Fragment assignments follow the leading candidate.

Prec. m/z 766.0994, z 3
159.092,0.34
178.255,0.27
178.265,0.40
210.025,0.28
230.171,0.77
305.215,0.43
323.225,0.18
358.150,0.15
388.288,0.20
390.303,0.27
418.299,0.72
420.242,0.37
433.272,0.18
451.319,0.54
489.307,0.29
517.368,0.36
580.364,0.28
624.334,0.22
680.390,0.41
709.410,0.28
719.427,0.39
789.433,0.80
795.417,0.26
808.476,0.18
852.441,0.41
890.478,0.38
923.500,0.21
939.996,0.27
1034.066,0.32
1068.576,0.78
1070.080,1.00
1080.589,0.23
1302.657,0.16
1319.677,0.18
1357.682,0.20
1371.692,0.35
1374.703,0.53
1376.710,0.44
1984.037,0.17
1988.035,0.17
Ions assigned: 451.319 is y1, 580.364 is y2, 489.307 is y5(2+), 789.433 is y11(2+), 939.996 is y14(2+), 418.299 is b1, 517.368 is b2, 719.427 is b4, 1319.677 is b10, 1302.657 is b10-17, 390.303 is a1, 305.215 is intact tag
Peptide call: [TMTpro]-LVSDGNINSDRIQEK[TMTpro]
Conf.: almost certain, 99%
Modified residues: a TMTpro tag on the N-terminus and a TMTpro tag on K15
Elemental formula: C85[13C]14H168N24[15N]4O33
Mass error: +3.7 ppm
Explained intensity: 33%
Bonds covered: 6 of 14
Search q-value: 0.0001
Source protein: Spectrin beta chain, non-erythrocytic 1 (Sptbn1, Q62261)
Neutral mass: 2295.276 Da

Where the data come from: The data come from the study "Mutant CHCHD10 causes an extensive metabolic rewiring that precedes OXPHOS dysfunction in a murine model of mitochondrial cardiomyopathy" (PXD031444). Material from Mus musculus was analysed. Experimental condition: material: heart. Digestion was done with trypsin. Fragmentation: HCD; instrument: Orbitrap Fusion Lumos.